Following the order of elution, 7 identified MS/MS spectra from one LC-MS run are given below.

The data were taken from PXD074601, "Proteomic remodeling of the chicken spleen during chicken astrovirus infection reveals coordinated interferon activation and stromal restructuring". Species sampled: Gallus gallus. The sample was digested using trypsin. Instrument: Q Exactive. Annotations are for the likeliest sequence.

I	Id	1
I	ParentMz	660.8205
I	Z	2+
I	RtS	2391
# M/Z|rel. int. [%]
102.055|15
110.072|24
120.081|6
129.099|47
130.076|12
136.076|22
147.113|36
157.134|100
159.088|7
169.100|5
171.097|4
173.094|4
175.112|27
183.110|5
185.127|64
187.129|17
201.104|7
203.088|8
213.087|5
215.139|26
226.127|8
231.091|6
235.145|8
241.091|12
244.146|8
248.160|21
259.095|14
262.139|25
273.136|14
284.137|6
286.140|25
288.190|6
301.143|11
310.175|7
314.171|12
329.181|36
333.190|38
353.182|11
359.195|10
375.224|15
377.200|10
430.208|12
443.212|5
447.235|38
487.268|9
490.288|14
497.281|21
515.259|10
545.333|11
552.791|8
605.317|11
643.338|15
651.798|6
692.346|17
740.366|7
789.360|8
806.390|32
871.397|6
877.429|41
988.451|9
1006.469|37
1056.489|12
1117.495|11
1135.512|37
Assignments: imm(E) = 102.055 | y1 = 147.113 | a2 = 157.134 | b2 = 185.127 | y2 = 248.160 | internal-EE = 259.095 | b3 = 314.171 | y3-H2O = 359.195 | y3 = 377.200 | y8-H2O++ = 430.208 | b4 = 443.212 | y4 = 490.288 | y5 = 605.317 | y6 = 692.346 | y7-NH3 = 789.360 | y7 = 806.390 | y8 = 877.429 | y9-H2O = 988.451 | y9 = 1006.469 | y10-H2O = 1117.495 | y10 = 1135.512
Plausible peptides:
1. ALEEANSDLETK isolated at M+1 [very high]
PTMs: none

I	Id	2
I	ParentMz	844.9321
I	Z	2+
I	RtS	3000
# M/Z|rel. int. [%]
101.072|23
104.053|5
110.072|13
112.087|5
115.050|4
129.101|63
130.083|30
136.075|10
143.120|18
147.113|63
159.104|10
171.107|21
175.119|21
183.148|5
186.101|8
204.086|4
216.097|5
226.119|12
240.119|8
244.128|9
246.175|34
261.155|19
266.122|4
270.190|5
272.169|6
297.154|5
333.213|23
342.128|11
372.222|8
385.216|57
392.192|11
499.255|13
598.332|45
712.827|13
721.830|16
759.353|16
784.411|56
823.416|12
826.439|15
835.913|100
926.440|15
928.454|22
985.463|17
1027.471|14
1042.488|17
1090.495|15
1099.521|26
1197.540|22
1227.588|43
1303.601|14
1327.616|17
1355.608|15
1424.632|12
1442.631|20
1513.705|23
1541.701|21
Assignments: imm(R-NH3) = 112.087 | internal-GG = 115.050 | y1-H2O = 129.101 | y1-NH3 = 130.083 | y1 = 147.113 | internal-QS = 216.097 | y2 = 246.175 | b2 = 270.190 | y3 = 333.213 | b3 = 385.216 | b4 = 499.255 | b5 = 598.332 | b14-H2O++ = 712.827 | b14++ = 721.830 | b6 = 784.411 | b7-H2O = 823.416 | parent-NH3++ = 835.913 | b8 = 928.454 | b9 = 985.463 | b10 = 1042.488 | b11 = 1099.521 | b12 = 1227.588 | b14-H2O = 1424.632 | y15-H2O = 1513.705
Plausible peptides:
1. RIDNVWGSGGGQQSVK isolated at M+1 [very high]
PTMs: none
Protein: Programmed cell death protein 4 (PDCD4, Q98TX3)

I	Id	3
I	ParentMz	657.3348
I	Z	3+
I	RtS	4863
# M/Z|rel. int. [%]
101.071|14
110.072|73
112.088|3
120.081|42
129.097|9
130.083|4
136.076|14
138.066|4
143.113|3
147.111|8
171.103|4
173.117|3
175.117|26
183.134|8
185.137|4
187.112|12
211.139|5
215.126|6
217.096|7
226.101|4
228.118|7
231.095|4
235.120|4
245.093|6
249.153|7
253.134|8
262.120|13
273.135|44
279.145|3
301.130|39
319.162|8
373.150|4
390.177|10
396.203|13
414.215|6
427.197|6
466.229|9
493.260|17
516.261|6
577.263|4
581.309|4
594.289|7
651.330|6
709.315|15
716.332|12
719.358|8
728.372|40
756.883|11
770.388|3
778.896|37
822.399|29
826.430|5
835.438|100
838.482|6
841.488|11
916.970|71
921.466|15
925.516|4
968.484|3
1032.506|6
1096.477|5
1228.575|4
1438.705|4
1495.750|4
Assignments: imm(H) = 110.072 | imm(R-NH3) = 112.088 | imm(Y) = 136.076 | y1 = 175.117 | a2 = 273.135 | b2 = 301.130 | b3-H2O = 396.203 | b3 = 414.215 | y9++ = 493.260 | parent-H2O+++ = 651.330 | y7 = 716.332 | y13++ = 728.372 | y14-NH3++ = 770.388 | y14++ = 778.896 | y15-H2O++ = 826.430 | y15++ = 835.438 | y16++ = 916.970 | y9-NH3 = 968.484 | y11-NH3 = 1228.575 | y13-NH3 = 1438.705
Plausible peptides:
1. HYITPLMELRPNAGSDR [high]
PTMs: none

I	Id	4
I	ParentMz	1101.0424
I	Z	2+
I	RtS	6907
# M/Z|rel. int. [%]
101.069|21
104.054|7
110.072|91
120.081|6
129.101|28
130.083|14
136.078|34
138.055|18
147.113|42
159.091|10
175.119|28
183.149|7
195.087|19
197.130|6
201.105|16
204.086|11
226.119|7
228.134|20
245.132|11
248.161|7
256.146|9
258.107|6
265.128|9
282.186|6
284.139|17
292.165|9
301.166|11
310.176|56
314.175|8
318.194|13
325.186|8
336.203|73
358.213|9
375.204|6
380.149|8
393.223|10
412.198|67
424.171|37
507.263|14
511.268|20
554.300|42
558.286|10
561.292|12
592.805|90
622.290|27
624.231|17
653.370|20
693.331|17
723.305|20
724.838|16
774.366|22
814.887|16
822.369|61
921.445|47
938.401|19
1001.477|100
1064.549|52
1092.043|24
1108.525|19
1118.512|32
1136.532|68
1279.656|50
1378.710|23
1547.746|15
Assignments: imm(Q) = 101.069 | imm(M) = 104.054 | imm(H) = 110.072 | y1-H2O = 129.101 | imm(Y) = 136.078 | y1 = 147.113 | imm(W) = 159.091 | internal-HG = 195.087 | internal-QV = 228.134 | internal-ML = 245.132 | internal-PW-CO = 256.146 | internal-PW = 284.139 | y2-H2O = 292.165 | y2 = 310.176 | b3-H2O = 318.194 | b3 = 336.203 | b4 = 393.223 | internal-PWQ = 412.198 | b5 = 507.263 | internal-PWQV = 511.268 | y4 = 554.300 | b6 = 622.290 | y5 = 653.370 | b7 = 693.331 | b15++ = 774.366 | b16-H2O++ = 814.887 | b8 = 822.369 | b9 = 921.445 | y18++ = 1001.477 | y8 = 1064.549 | parent-NH3++ = 1092.043 | b12-H2O = 1118.512 | b12 = 1136.532 | y11 = 1279.656 | y12 = 1378.710 | b15 = 1547.746
Plausible peptides:
1. VVHGNDAEVGSAPWQVMLYK isolated at M+1 [very high]
PTMs: none

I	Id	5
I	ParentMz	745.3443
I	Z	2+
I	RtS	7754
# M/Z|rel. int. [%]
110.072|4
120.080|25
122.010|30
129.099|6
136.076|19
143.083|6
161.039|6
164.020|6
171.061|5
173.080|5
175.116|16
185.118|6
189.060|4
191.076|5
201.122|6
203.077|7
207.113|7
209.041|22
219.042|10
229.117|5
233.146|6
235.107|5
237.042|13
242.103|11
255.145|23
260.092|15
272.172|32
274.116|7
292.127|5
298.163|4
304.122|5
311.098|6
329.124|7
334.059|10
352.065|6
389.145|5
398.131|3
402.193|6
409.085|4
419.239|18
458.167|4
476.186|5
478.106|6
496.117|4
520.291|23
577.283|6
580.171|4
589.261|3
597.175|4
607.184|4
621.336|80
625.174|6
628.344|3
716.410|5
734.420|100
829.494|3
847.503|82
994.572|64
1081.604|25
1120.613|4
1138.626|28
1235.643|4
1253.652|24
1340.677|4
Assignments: imm(F) = 120.080 | a1 = 122.010 | internal-SF-CO = 207.113 | a2 = 209.041 | internal-SF = 235.107 | y2-NH3 = 255.145 | y2 = 272.172 | internal-GSF = 292.127 | b3 = 352.065 | b4 = 409.085 | y3 = 419.239 | b5-H2O = 478.106 | b5 = 496.117 | y4 = 520.291 | y5 = 621.336 | b6-H2O = 625.174 | y6-H2O = 716.410 | y6 = 734.420 | y7-H2O = 829.494 | y7 = 847.503 | y8 = 994.572 | y9 = 1081.604 | y10-H2O = 1120.613 | y10 = 1138.626 | y11-H2O = 1235.643 | y11 = 1253.652 | y12 = 1340.677
Plausible peptides:
1. C[Methylthio]SDGSFLLTTFPR [very high]
PTMs: methylthio (MMTS) blocking on C1

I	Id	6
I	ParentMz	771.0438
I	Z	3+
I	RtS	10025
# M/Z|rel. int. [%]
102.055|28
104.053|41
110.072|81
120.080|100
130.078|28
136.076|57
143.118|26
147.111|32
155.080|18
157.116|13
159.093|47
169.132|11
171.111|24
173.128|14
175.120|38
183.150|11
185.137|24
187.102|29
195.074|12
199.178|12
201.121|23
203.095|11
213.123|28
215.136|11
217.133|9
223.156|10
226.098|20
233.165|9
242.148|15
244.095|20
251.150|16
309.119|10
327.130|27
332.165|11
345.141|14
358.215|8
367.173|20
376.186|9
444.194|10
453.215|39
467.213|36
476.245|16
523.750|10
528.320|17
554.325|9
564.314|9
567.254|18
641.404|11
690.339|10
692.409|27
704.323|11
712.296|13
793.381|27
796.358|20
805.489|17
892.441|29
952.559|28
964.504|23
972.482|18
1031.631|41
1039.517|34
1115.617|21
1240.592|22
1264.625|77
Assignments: imm(H) = 110.072 | imm(F) = 120.080 | imm(Y) = 136.076 | y1 = 175.120 | b6-H2O++ = 332.165 | b3 = 367.173 | b8++ = 467.213 | b9++ = 523.750 | y5 = 692.409 | b7 = 796.358 | y6 = 805.489 | y7 = 952.559 | y15++ = 972.482 | y8 = 1115.617 | y9 = 1264.625
Plausible peptides:
1. TQHLSNDHIC[Methylthio]YFLYQILR isolated at M+1 [very high]
PTMs: methylthio (MMTS) blocking on C10
Protein: mitogen-activated protein kinase (MAPK3, A0A8V1A4Q4)

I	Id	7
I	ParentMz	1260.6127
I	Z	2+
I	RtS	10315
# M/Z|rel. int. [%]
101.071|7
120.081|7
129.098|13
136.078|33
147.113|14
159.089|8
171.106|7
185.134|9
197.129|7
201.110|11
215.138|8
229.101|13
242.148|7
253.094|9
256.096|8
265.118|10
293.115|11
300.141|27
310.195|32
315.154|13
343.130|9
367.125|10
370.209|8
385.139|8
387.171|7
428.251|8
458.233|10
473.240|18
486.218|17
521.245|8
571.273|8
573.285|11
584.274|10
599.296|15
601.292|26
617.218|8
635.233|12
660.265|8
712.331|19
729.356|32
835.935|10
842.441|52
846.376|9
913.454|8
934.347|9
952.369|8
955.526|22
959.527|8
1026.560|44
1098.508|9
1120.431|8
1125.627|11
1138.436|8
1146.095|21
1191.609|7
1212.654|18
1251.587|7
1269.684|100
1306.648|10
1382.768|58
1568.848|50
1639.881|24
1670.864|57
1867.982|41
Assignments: imm(Q) = 101.071 | imm(Y) = 136.078 | y1 = 147.113 | imm(W) = 159.089 | internal-PM = 229.101 | internal-LQ = 242.148 | a2 = 265.118 | b2 = 293.115 | internal-LQQ = 370.209 | internal-SPMA = 387.171 | y3 = 473.240 | internal-PMAW = 486.218 | y4-NH3 = 584.274 | y4 = 601.292 | b6-H2O = 635.233 | y5-NH3 = 712.331 | y5 = 729.356 | y6 = 842.441 | b9 = 952.369 | y7 = 955.526 | y8 = 1026.560 | b10-H2O = 1120.431 | y9 = 1125.627 | y10 = 1212.654 | y11 = 1269.684 | y12 = 1382.768 | y13 = 1568.848 | y14 = 1639.881 | y16 = 1867.982
Plausible peptides:
1. YEN[Deamidated]GTSPMAWIGSVAILQQYYK [high]
PTMs: deamidation on N3